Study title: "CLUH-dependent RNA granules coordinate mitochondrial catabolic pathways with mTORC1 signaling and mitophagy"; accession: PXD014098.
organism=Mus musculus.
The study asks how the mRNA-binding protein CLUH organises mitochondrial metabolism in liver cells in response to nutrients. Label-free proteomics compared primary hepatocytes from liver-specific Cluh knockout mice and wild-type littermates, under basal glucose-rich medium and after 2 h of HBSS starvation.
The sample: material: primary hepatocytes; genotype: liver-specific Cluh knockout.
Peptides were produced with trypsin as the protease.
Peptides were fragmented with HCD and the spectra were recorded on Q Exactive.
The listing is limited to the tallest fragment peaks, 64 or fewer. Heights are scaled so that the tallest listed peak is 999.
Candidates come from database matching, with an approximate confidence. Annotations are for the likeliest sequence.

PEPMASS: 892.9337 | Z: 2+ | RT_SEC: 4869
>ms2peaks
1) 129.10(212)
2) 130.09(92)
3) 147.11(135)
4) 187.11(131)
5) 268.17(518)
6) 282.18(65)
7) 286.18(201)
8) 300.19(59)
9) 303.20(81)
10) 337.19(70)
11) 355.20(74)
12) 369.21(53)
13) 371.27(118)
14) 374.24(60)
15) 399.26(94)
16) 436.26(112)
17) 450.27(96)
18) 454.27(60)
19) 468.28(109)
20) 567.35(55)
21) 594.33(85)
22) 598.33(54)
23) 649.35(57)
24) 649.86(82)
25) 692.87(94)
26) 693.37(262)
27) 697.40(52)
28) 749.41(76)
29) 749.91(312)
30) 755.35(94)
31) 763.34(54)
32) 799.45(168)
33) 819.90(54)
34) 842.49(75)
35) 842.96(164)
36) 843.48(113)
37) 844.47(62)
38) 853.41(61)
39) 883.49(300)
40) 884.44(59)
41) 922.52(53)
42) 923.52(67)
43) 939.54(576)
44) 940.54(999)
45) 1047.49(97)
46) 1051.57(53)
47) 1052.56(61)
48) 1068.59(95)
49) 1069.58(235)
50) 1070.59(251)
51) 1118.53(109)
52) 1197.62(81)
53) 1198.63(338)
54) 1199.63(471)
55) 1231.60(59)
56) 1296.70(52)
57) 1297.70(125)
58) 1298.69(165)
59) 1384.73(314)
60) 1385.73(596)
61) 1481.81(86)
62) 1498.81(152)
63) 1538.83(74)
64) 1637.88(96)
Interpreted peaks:
* 129.10 = y(1)-H2O
* 130.09 = y(1)-NH3
* 147.11 = y(1)
* 374.24 = y(3)
* 594.33 = y(5)
* 755.35 = y(14)++
* 763.34 = b(14)++
* 819.90 = b(15)++
* 853.41 = y(8)
* 884.44 = prec-NH3++
* 1047.49 = y(10)
* 1118.53 = y(11)
* 1231.60 = y(12)
Possible peptides: {"FKYDIAGHSGDGYNIK": 0.90}
Molecular formula: C81H117N21O25
Monoisotopic mass: 1783.8529 Da
Error: -0.1 ppm
Matched intensity: 12%
Cleavages seen: 9 of 15
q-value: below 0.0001
Taxon: Mus musculus
Residues the ladder does not order: F1-K2, Y3-D4, G7-H8, S9-D11, G12-Y13
Likely interfering peptide: VSVISVEEPPQRSAGVK/2 at m/z 891.49, with b(2) 187.11, b(3) 286.18, y(3) 303.20, b(4) 399.26, y(8) 842.49, y(9) 939.54, y(11) 1197.62, y(12) 1296.70